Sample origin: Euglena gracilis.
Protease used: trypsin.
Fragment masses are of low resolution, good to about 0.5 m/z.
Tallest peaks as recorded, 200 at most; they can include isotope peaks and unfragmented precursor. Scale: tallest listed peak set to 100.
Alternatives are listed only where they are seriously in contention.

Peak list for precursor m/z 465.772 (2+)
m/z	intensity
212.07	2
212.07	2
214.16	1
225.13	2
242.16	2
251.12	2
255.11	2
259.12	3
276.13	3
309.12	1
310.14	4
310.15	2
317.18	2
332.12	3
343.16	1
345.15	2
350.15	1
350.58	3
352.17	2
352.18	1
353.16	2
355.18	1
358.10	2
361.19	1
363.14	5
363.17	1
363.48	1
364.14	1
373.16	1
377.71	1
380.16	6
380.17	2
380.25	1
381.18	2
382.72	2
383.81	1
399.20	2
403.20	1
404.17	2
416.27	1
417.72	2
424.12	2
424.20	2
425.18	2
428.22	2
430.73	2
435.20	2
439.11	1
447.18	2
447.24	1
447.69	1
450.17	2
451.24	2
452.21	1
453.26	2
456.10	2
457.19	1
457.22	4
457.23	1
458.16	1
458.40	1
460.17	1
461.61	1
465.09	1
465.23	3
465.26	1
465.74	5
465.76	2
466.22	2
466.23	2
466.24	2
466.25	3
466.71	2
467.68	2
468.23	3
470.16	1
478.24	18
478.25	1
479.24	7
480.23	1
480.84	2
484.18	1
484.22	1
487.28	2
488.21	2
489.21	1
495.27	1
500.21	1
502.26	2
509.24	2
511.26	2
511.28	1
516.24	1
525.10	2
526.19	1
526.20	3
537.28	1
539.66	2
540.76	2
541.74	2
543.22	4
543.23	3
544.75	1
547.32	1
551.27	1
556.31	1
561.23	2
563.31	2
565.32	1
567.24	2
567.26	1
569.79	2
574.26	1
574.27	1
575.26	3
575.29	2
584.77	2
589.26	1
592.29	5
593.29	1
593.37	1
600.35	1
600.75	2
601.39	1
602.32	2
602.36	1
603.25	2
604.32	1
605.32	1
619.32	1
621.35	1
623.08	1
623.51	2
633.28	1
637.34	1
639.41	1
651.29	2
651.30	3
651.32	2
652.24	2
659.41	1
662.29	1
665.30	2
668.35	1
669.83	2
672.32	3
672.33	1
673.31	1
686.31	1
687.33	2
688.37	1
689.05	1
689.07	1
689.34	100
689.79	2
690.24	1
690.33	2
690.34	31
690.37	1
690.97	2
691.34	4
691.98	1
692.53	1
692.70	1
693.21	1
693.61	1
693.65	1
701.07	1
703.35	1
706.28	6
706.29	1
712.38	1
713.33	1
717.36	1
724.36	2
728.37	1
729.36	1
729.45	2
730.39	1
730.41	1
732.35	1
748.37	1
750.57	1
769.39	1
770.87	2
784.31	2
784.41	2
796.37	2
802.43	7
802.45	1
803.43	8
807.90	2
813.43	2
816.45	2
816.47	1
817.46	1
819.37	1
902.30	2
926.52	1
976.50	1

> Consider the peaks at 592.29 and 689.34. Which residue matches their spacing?
Gap: 97.05 | Match: proline (P) | Residue mass: 97.05

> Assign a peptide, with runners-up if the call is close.
1. KIPNPAYK [99%]

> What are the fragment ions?
689.34 [y6]; 478.24 [y4]; 802.43 [y7]; 363.14 [y3-H2O]; 592.29 [y5]; 310.14 [y2]; 575.26 [y5-NH3]; 672.32 [y6-NH3]; 225.13 [b2-NH3]; 242.16 [b2]; 345.15 [y6++]; 381.18 [y3]; 453.26 [b4]; 593.29 [y5 isotope]